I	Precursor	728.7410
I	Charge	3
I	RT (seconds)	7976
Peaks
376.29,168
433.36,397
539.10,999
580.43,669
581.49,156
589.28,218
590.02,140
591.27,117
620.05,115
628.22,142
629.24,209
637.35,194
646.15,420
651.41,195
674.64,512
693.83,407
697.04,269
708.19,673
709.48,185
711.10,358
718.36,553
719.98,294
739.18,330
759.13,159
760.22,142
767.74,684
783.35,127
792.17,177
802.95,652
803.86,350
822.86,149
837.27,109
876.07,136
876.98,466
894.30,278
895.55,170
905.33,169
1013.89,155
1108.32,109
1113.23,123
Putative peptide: (+229.16)-ARYEIVDTLGEGAFGK(+229.16)
Confidence: 99%
Alternative assignments: none
PTMs: a TMT 6/10/11-plex tag on the N-terminus and a TMT 6/10/11-plex tag on K16
Molecular formula: C93[13C]8H160N22[15N]2O29
Calculated monoisotopic mass: 2183.1992 Da
Precursor error: +0.9 ppm
Explained intensity: 63%
Bonds covered: 11 of 15
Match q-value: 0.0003
Observed mass: 2183.201 Da
Peak identities: y1 = 376.29 | y2 = 433.36 | b7++ = 539.10 | y3 = 580.43 | y3 M+1 = 581.49 | b8++ = 589.28 | b9++ = 646.15 | y4 = 651.41 | b10++ = 674.64 | y5 = 708.19 | y12-H2O++ = 709.48 | y12++ = 718.36 | b11++ = 739.18 | b12++ = 767.74 | y13++ = 783.35 | b13++ = 802.95 | y6 = 837.27 | y7 = 894.30 | b15++ = 905.33

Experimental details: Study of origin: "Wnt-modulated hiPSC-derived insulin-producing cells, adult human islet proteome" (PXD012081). Biological source: Homo sapiens. The digest was prepared with trypsin. Fragmentation was carried out by CID, with Orbitrap Fusion as the instrument. Fragment m/z values are accurate only to about 0.5.